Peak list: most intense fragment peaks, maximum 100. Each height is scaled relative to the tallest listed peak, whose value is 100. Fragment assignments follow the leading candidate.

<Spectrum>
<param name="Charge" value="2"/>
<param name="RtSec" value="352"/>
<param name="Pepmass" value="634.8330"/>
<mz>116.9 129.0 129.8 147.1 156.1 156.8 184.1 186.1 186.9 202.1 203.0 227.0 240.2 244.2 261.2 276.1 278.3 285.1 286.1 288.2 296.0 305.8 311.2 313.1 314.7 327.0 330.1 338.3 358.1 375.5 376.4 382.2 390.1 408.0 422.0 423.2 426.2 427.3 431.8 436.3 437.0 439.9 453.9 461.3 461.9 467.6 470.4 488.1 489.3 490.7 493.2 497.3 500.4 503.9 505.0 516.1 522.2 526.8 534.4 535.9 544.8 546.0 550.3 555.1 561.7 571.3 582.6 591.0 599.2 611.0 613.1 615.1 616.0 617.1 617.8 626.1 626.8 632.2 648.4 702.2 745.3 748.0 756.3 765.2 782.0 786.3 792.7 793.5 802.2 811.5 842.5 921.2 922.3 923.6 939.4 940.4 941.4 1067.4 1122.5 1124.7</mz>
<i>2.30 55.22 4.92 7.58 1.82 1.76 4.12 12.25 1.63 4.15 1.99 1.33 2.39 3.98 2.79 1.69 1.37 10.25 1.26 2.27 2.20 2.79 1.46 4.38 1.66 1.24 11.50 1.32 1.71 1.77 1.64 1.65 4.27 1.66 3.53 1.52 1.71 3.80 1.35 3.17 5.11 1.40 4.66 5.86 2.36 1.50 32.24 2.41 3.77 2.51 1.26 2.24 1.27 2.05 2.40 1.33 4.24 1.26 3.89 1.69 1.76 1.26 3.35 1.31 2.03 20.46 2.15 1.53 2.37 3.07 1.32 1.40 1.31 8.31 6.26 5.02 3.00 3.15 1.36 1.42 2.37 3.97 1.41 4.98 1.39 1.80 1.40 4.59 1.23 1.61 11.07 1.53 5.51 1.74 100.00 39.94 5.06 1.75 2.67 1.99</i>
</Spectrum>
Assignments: a1 at 116.9 | y1-H2O at 129.0 | y1 at 147.1 | b2-H2O at 184.1 | b2 at 202.1 | b3-NH3 at 313.1 | b3 at 330.1 | y3 at 390.1 | b4 at 427.3 | y8++ at 470.4 | y9++ at 534.4 | y5 at 632.2 | y6 at 745.3 | b7 at 765.2 | y7 at 842.5 | y8-NH3 at 922.3 | y8 at 939.4 | y8 isotope at 940.4 | b10 at 1122.5
Possible peptides: {"(+57.02)-SGKPPLQNNEK": "65%"}

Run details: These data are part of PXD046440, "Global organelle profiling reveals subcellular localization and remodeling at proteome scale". Species in the dataset: Homo sapiens and Human coronavirus OC43. The study maps the subcellular location of human proteins by immuno-capture of organelles and subcellular structures from HEK293 cells carrying CRISPR-introduced endogenous tags, followed by mass spectrometry. It also profiles how protein localization changes after infection with coronavirus OC43. A centrifugation-based nuclear/organelle/cytosol fractionation complements the immunoprecipitations. Sample conditions: strain: HEK293; material: cells. Digestion: trypsin. Fragmentation: HCD; instrument: Orbitrap Fusion Lumos. MS2 resolution: low (0.5 m/z tolerance).